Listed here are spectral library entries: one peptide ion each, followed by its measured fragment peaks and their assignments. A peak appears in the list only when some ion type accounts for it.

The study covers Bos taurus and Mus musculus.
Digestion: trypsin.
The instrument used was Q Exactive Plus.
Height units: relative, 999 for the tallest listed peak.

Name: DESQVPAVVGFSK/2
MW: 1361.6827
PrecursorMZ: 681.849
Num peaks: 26
101.07 70 imm. Q
102.05 50 imm. E
120.08 263 imm. F
129.10 248 y1-H2O
130.09 84 y1-NH3
147.11 173 y1
217.08 207 a2
234.14 37 y2
245.08 329 b2
268.16 42 internal-VPA
315.16 51 internal-SQV
332.11 49 b3
367.23 30 internal-VPAV
381.21 43 y3
402.73 49 y8^2
424.25 29 internal-PAVVG
438.23 118 y4
442.16 182 b4-H2O
460.16 129 b4
531.24 20 a5
537.30 111 y5
559.23 86 b5
571.32 56 internal-PAVVGF
636.37 35 y6
804.46 999 y8
903.53 163 y9
How sure: firm, 99%